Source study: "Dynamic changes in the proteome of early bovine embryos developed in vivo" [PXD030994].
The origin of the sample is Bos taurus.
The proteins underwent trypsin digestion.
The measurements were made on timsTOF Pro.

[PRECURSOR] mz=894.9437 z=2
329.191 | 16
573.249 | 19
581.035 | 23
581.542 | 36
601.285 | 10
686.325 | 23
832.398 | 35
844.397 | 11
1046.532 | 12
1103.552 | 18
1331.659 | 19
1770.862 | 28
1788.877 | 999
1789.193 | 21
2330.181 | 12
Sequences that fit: {"KVDDDLGTIENLEEAK": 0.90}
Modifications: none
Formula: C75H125N19O31
Precursor mass error: -3.4 ppm
Bond coverage: 6 of 15
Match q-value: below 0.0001
Taxon: Bos taurus
Precursor neutral mass: 1787.873 Da
Identified fragments:
329.191 | 16 [unassigned]
573.249 | 19 [b5]
581.035 | 23 [unassigned]
581.542 | 36 [unassigned]
601.285 | 10 [unassigned]
686.325 | 23 [b6]
832.398 | 35 [y7]
844.397 | 11 [b8]
1046.532 | 12 [y9]
1103.552 | 18 [y10]
1331.659 | 19 [y12]
1770.862 | 28 [unassigned]
1788.877 | 999 [parent]
1789.193 | 21 [unassigned]
2330.181 | 12 [unassigned]